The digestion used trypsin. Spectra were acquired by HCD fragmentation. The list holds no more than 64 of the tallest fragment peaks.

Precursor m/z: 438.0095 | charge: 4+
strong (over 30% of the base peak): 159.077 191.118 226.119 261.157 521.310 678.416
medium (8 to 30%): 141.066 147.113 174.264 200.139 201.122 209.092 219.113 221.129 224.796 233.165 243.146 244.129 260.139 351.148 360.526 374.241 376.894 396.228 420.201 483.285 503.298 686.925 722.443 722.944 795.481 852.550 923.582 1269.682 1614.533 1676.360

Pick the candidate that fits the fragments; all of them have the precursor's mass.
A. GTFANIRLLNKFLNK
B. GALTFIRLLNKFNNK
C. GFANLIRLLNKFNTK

Choice A (GTFANIRLLNKFLNK). Matched b and y ions: 7 for A, 3 for B and 1 for C.

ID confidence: almost certain
Peaks accounted for:
y1+	147.113
y2+	261.157
y3+	374.241
y4+	521.310
y11++	686.925
y12++	722.443
b2+	159.077
y2-H2O+	243.146
y2-NH3+	244.129
y4-H2O+	503.298
y11-NH3++	678.416
b2-H2O+	141.066
y12++ isotope	722.944